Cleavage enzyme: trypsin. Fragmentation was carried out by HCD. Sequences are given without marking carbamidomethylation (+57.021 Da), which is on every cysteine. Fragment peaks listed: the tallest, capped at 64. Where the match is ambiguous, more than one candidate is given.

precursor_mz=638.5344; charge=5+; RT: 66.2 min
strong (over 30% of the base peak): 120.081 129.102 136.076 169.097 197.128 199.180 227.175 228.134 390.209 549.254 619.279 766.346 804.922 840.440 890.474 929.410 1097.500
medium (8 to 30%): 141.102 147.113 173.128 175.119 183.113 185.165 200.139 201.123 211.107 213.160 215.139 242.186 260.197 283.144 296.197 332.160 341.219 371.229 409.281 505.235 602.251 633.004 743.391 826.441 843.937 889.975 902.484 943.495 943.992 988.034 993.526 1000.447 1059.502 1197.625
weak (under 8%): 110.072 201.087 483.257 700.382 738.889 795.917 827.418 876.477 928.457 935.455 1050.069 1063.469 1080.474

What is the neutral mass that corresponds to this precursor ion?
The expression (m/z − 1.00728) × 5 evaluates to 3187.636 Da.

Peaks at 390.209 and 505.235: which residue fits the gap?
A difference of 115.026 is observed; it matches aspartate (D), residue mass 115.027.

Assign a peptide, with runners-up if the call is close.
LKETAEAFLGHPVTNAVITVPAYFNDSQR - 0.99

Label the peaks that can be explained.
imm F	120.081
imm Y	136.076
y9++	549.254
b16++	840.440
y5+	619.279
y9+	1097.500
internal PA	169.097
y6+	766.346
b17++ iso1	890.474
y3+	390.209
internal PV	197.128
b15++	804.922
y7+	929.410
internal PA-CO	141.102
b17++	889.975
internal VI-CO	185.165
y4+	505.235
internal VI	213.160
internal PAY	332.160
y8+	1000.447
internal VT-CO	173.128
y1+	175.119
b2+	242.186
internal IT	215.139
internal VT-H2O	183.113
b19-H2O++	988.034
y5-NH3+	602.251
b7+	743.391
b3+	371.229
internal VT	201.123
b11+	1197.625
imm H	110.072
b14-H2O++	738.889
internal PVTNA	483.257
b15-H2O++	795.917
internal AE	201.087
y9-NH3+	1080.474